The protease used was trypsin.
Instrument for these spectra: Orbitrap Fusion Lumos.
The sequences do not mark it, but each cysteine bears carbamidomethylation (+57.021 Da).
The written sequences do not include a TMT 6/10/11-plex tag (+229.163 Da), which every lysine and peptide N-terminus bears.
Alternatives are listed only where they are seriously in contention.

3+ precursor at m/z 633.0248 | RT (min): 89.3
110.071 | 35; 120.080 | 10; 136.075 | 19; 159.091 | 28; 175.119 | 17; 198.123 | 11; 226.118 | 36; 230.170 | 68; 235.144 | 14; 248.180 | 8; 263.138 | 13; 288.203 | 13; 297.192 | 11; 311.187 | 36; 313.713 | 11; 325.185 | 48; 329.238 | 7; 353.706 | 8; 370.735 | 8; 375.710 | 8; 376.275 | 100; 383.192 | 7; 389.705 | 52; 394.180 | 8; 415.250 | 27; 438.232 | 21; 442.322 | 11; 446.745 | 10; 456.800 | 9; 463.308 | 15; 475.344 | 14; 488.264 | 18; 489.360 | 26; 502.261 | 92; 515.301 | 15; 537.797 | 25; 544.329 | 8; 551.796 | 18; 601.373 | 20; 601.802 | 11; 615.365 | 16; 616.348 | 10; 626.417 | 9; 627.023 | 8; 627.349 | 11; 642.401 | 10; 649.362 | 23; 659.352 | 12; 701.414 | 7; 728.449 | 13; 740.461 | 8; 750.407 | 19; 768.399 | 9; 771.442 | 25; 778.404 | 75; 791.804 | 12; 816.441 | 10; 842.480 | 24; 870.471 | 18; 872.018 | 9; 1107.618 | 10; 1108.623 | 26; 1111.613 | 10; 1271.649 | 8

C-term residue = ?
That is lysine (K).

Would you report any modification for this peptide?
Nope.

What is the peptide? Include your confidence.
* IVAEEAWENHLK	98%

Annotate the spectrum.
imm(H) at 110.071; imm(W) at 159.091; whole tag at 230.170; y3++ at 313.713; y4++ at 370.735; y1 at 376.275; b2 at 442.322; y2 at 489.360; y3 at 626.417; p-H2O+++ at 627.023; p-NH3+++ at 627.349; b4 at 642.401; y4 at 740.461; b5 at 771.442; b6 at 842.480; b9 at 1271.649

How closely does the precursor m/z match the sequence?
We calculate m/z 633.0243, so the error is +0.8 ppm.

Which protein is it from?
Ubiquitin carboxyl-terminal hydrolase (USP15, A0ABI7XK19), residues 446 to 457.

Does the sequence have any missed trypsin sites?
There are none.